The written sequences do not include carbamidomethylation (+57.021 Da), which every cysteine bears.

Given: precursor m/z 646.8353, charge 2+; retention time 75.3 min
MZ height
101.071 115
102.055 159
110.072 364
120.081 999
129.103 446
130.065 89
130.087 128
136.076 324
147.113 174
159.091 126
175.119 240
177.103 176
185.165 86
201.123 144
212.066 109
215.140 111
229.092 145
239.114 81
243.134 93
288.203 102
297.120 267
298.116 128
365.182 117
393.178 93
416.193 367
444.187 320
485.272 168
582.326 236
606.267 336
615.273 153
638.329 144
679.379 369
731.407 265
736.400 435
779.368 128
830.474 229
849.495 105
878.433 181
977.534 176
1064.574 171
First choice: Q(-nh3)AGGFLGPPPPSGK - possible; else NNSFVNEIISR - unlikely
The fragments do not clearly separate these candidates.
Precursor neutral mass: 1291.656 Da
Ions assigned (best match):
120.081: immonium F
129.103: y(1)-H2O
130.087: y(1)-NH3
147.113: y(1)
297.120: b(4)
416.193: a(5)
444.187: b(5)
485.272: y(5)
582.326: y(6)
638.329: precursor-NH3(2+)
679.379: y(7)
736.400: y(8)

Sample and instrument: The analysed material came from Homo sapiens. Cleaved with trypsin. Setup: Q Exactive HF, HCD.